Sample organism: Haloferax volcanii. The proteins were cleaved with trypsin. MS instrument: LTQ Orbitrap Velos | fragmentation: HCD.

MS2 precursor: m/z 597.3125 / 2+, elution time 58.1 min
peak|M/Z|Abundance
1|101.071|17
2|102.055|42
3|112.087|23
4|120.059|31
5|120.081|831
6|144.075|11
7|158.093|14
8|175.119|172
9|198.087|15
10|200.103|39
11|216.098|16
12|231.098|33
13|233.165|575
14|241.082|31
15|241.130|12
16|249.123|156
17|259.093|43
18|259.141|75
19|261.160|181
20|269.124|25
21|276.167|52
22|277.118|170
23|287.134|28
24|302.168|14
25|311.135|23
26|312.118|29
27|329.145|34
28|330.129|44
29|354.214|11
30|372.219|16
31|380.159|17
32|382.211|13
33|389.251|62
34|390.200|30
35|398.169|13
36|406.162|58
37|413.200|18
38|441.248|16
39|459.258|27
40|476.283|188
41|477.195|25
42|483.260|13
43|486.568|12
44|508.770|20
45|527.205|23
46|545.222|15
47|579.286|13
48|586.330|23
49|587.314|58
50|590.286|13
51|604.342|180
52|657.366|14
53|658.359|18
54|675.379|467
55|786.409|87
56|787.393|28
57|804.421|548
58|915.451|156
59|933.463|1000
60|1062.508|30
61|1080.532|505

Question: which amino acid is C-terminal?
Arginine, symbol R.

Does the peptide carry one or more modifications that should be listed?
No reportable modification.

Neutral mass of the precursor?
The m/z less the proton mass (1.00728), all multiplied by 2, is 1192.610 Da.

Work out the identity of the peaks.
101.07 imm(Q), 102.06 imm(E), 112.09 imm(R-NH3), 120.08 imm(F), 158.09 y1-NH3, 175.12 y1, 198.09 int QS-H2O, 200.10 int AQ, 216.10 int QS, 231.10 int EE-CO, 233.17 a2, 241.08 int EE-H2O, 249.12 int FE-CO, 259.09 int EE, 259.14 y2-NH3, 261.16 b2, 269.12 int AQS-H2O, 276.17 y2, 277.12 int FE, 287.13 int AQS, 302.17 int SLT, 311.14 int EAQ-H2O, 312.12 int EEA-H2O, 329.15 int EAQ, 330.13 int EEA, 389.25 y3, 390.20 b3, 406.16 int FEE, 459.26 y4-NH3, 476.28 y4, 477.20 int FEEA, 586.33 y5-H2O, 587.31 y5-NH3, 590.29 b5, 604.34 y5, 657.37 y6-H2O, 675.38 y6, 786.41 y7-H2O, 787.39 y7-NH3, 804.42 y7, 915.45 y8-H2O, 933.46 y8, 1080.53 y9

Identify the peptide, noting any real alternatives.
- IFEEAQSLTR 0.99

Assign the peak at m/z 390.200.
m/z 390.200 represents b3, namely the first 3 residues (IFE), charge 1+.